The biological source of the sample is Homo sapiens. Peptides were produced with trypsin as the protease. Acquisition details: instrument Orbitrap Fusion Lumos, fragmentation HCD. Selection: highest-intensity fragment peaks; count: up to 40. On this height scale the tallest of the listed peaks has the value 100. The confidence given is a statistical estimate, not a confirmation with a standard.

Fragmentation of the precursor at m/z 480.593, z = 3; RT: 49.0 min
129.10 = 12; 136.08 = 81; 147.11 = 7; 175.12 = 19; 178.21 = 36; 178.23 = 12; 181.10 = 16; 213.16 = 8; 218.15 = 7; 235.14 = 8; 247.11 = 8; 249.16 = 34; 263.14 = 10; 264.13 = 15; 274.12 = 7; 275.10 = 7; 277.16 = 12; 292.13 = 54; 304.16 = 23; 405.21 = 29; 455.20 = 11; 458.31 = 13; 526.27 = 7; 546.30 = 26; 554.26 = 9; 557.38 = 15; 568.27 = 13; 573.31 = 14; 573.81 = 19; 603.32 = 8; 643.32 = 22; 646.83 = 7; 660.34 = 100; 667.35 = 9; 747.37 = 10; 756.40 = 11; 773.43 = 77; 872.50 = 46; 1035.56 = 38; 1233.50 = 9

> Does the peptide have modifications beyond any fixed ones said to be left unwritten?
Yes. On the peptide: a diglycine remnant of ubiquitin on K8.

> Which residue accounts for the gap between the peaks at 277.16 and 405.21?
The gap equals 128.05 and corresponds to glutamine (Q), which has a residue mass of 128.06.

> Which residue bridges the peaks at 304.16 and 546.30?
Observed 242.14, residue mass 242.14, matched to lysine (K) with a diglycine remnant of ubiquitin.

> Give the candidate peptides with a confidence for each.
IYQYVINK[GG]ER (confidence 0.99)

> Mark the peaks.
175.12: y1; 304.16: y2; 546.30: y3; 660.34: y4; 773.43: y5; 872.50: y6; 1035.56: y7; 277.16: b2; 405.21: b3; 568.27: b4; 643.32: y4-NH3; 756.40: y5-NH3; 573.31: y8-H2O++; 249.16: a2; 213.16: internal-VI; 235.14: internal-YV-CO; 263.14: internal-YV; 264.13: internal-YQ-CO; 292.13: internal-YQ; 455.20: internal-YQY; 554.26: internal-YQYV; 136.08: Y immonium; 573.81: y8-H2O++ M+1

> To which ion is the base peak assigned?
Identity of m/z 660.34: y4 - the last 4 residues (NKER), charge 1+.

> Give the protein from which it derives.
CTP synthase 1 (CTPS1, P17812), residues 93 to 102.

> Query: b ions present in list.
b2, b3 and b4.

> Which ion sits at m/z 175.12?
m/z: 175.12 | Ion: y1 | Description: the last residue (R), charge 1+